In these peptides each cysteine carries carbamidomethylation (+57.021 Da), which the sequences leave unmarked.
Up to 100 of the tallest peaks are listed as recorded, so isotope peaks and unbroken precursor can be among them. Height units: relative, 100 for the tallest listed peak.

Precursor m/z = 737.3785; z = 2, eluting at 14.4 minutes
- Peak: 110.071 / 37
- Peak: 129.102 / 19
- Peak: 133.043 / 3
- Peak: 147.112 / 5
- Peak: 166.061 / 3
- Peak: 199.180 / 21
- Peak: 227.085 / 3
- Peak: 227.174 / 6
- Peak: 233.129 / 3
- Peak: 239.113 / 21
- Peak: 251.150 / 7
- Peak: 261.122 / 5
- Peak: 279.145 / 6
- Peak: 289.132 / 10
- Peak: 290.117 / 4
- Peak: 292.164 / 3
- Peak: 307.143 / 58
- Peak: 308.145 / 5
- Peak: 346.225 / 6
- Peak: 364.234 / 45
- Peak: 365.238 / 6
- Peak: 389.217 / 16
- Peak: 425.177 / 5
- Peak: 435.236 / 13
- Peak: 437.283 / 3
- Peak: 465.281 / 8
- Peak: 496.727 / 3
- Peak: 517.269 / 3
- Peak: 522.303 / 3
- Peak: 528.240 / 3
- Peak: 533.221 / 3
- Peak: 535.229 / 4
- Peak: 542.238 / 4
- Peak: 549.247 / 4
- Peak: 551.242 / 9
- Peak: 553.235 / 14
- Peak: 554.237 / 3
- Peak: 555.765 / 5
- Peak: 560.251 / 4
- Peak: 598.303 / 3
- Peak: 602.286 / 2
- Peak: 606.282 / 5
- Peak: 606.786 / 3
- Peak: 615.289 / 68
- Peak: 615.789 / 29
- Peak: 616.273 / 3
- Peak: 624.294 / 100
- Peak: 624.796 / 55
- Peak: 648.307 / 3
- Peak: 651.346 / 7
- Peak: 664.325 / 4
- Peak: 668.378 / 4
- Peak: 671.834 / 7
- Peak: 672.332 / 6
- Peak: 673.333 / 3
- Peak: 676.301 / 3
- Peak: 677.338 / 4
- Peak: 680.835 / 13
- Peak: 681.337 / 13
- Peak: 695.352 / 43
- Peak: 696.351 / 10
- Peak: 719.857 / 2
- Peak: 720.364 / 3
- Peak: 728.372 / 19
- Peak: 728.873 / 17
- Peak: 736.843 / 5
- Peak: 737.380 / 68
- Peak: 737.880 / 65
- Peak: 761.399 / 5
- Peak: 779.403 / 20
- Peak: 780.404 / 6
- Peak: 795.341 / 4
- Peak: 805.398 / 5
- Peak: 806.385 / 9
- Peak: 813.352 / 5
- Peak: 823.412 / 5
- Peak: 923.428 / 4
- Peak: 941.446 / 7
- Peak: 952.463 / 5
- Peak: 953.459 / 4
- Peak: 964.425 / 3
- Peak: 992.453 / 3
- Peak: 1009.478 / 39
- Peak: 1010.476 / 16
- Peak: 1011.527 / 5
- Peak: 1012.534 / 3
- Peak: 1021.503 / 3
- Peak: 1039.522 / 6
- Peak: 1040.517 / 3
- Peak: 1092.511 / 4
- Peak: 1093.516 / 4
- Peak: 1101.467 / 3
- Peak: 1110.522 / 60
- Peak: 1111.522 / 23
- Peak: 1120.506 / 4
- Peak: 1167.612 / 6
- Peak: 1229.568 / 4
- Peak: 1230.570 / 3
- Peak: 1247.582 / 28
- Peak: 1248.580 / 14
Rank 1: IIHTGEQPYKCK (confidence 0.99)
Modified residues: only the fixed ones; Theoretical neutral mass: 1472.7446 Da; Bonds covered: 11 of 11; Observed mass: 1472.742 Da
Annotated peaks: 147.11 (y(1)), 307.14 (y(2)), 435.24 (y(3)), 598.30 (y(4)), 695.35 (y(5)), 823.41 (y(6)), 1009.48 (y(8)), 1110.52 (y(9)), 555.77 (y(9)^2), 1247.58 (y(10)), 624.29 (y(10)^2), 680.84 (y(11)^2), 227.17 (b(2)), 364.23 (b(3)), 465.28 (b(4)), 522.30 (b(5)), 651.35 (b(6)), 779.40 (b(7)), 1039.52 (b(9)), 1167.61 (b(10)), 664.33 (b(11)^2), 129.10 (y(1)-H2O), 289.13 (y(2)-H2O), 290.12 (y(2)-NH3), 806.39 (y(6)-NH3), 992.45 (y(8)-NH3), 496.73 (y(8)-NH3^2), 1092.51 (y(9)-H2O), 1229.57 (y(10)-H2O), 615.29 (y(10)-H2O^2), 671.83 (y(11)-H2O^2), 346.23 (b(3)-H2O), 761.40 (b(7)-H2O), 1021.50 (b(9)-H2O), 199.18 (a(2)), 437.28 (a(4)), 1011.53 (a(9)), 728.37 (parent-H2O^2), 737.38 (parent^2), 233.13 (internal PY-CO), 239.11 (internal HT), 251.15 (internal IH), 261.12 (internal PY), 292.16 (internal YK), 389.22 (internal PYK), 425.18 (internal HTGE), 549.25 (internal PYKC), 110.07 (imm H), 133.04 (imm C(cam)), 308.15 (y(2) isotope), 365.24 (b(3) isotope), 615.79 (y(10)-H2O^2 isotope), 624.80 (y(10)^2 isotope), 672.33 (y(11)-H2O^2 isotope), 681.34 (y(11)^2 isotope), 696.35 (y(5) isotope), 728.87 (parent-H2O^2 isotope), 737.88 (parent^2 isotope), 780.40 (b(7) isotope), 1010.48 (y(8) isotope), 1012.53 (a(9) isotope), 1040.52 (b(9) isotope), 1093.52 (y(9)-H2O isotope), 1111.52 (y(9) isotope), 1230.57 (y(10)-H2O isotope), 1248.58 (y(10) isotope)

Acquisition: Sample conditions: run type: standard. Fragmentation used: HCD. Source: synthetic peptides.